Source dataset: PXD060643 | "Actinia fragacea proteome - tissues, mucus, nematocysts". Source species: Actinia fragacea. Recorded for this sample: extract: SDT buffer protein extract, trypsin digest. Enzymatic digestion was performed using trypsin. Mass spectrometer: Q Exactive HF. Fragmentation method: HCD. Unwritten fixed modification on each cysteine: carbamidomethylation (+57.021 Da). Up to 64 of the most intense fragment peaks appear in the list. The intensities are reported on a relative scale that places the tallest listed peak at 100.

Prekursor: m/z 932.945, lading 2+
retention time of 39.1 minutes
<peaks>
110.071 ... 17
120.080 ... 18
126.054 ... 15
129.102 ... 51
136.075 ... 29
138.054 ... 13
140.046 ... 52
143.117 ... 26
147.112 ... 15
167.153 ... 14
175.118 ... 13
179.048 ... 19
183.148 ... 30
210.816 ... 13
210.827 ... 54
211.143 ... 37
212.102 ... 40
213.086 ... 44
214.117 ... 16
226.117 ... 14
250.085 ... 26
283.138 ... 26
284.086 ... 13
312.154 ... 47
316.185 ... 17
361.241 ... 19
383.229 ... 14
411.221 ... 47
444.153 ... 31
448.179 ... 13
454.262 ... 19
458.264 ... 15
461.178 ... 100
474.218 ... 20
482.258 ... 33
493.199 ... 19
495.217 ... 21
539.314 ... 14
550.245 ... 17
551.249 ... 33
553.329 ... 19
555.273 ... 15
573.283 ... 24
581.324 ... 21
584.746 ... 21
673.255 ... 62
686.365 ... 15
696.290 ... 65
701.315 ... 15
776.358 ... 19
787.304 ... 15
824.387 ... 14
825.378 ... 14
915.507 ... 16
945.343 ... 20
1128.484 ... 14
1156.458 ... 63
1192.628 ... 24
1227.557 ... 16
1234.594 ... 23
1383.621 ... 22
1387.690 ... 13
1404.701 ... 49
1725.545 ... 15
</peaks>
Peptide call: GLPDVVKPGTNNPDPNAC
P(correct): 90%
Mods: only the fixed ones
Molecular formula: C78H125N23O28S
Calculated mass: 1863.8785 Da
Share of listed intensity explained: 42%
Bonds covered: 8 of 17
Termini: one end was not made by the enzyme
Residues the ladder does not order: G1-V5, P8-N11, P13-D14, P15-N16
Annotation: 143.117 a2+; 179.048 y1+; 250.085 y2+; 283.138 int(PNA); 312.154 int(PDV); 411.221 int(PDVV); 444.153 y4-NH3+; 454.262 a5+; 461.178 y4+; 482.258 b5+; 495.217 int(PDPNA); 539.314 int(PDVVK); 553.329 a6+; 581.324 b6+; 673.255 y6+; 787.304 y7+; 1156.458 y11+; 1192.628 b12+; 1383.621 y13+; 1387.690 b14-NH3+; 1404.701 b14+